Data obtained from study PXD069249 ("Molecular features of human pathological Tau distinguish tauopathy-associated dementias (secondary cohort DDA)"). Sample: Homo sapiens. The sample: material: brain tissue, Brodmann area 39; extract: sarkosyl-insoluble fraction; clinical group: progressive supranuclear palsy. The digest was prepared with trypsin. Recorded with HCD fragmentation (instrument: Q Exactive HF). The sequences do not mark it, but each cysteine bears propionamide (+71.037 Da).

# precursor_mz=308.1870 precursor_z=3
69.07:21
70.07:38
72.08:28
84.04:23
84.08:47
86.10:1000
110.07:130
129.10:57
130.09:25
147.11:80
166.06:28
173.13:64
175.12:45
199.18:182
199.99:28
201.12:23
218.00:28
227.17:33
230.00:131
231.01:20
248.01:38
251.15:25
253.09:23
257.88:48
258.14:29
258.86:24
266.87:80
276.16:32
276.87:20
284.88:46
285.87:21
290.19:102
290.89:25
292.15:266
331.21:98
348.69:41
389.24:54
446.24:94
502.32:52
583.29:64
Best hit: LLIHDGVR (confident, 99%)
Modifications: none | Calculated monoisotopic mass: 921.5396 Da | Precursor error: -0.5 ppm | Bond coverage: 5 of 7 | Source protein: Phospholysine phosphohistidine inorganic pyrophosphate phosphatase (LHPP, Q9H008) | Species: Homo sapiens | Neutral mass: 921.539 Da | Termini: one end was not made by the enzyme | Order not shown by the fragments: G6-V7
Annotated peaks: 86.10 L/I immonium, 292.15 y5(2+), 199.18 a2, 110.07 H immonium, 331.21 y3, 446.24 y4, 583.29 y5, 175.12 y1, 348.69 y6(2+), 227.17 b2, 72.08 V immonium, 251.15 IH internal, 253.09 HD internal